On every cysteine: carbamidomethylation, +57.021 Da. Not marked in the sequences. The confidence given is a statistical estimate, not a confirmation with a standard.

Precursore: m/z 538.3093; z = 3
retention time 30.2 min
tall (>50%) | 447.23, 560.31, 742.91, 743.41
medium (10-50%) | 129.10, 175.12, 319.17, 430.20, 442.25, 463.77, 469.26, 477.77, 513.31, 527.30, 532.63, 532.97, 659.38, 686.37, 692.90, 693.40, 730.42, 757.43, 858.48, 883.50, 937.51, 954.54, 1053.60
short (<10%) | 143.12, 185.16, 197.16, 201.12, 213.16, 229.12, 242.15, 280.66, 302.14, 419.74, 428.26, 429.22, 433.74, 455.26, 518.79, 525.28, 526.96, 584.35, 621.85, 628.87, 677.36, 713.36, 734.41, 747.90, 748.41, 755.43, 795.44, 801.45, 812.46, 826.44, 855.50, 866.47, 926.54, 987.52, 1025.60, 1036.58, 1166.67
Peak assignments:
m/z 175.12: y(1)
m/z 319.17: y(3)
m/z 447.23: y(4)
m/z 560.31: y(5)
m/z 280.66: y(5)^2
m/z 659.38: y(6)
m/z 730.42: y(7)
m/z 801.45: y(8)
m/z 858.48: y(9)
m/z 987.52: y(10)
m/z 621.85: y(12)^2
m/z 686.37: y(13)^2
m/z 742.91: y(14)^2
m/z 812.46: b(7)
m/z 883.50: b(8)
m/z 442.25: b(8)^2
m/z 954.54: b(9)
m/z 477.77: b(9)^2
m/z 1053.60: b(10)
m/z 527.30: b(10)^2
m/z 302.14: y(3)-NH3
m/z 429.22: y(4)-H2O
m/z 430.20: y(4)-NH3
m/z 677.36: y(13)-H2O^2
m/z 795.44: b(7)-NH3
m/z 866.47: b(8)-NH3
m/z 433.74: b(8)-NH3^2
m/z 937.51: b(9)-NH3
m/z 469.26: b(9)-NH3^2
m/z 1036.58: b(10)-NH3
m/z 518.79: b(10)-NH3^2
m/z 855.50: a(8)
m/z 926.54: a(9)
m/z 1025.60: a(10)
m/z 532.63: precursor-NH3^3
m/z 185.16: VL-CO internal
m/z 201.12: VE-CO internal
m/z 213.16: VL internal
m/z 229.12: VE internal
m/z 242.15: LQ internal
m/z 532.97: precursor-NH3^3 13C
m/z 743.41: y(14)^2 13C
Candidates:
* KLERVEGAAVLQGSR - 0.99
Modified residues: none
Mass error: +0.3 ppm
Bond coverage: 12 of 14
Source protein: tRNA (adenine(37)-N6)-methyltransferase (TRMO, Q9BU70)
Protein's organism: Homo sapiens
Neutral mass: 1611.906 Da

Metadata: Source species: Homo sapiens. Proteins were digested with trypsin. Spectra were acquired by HCD fragmentation.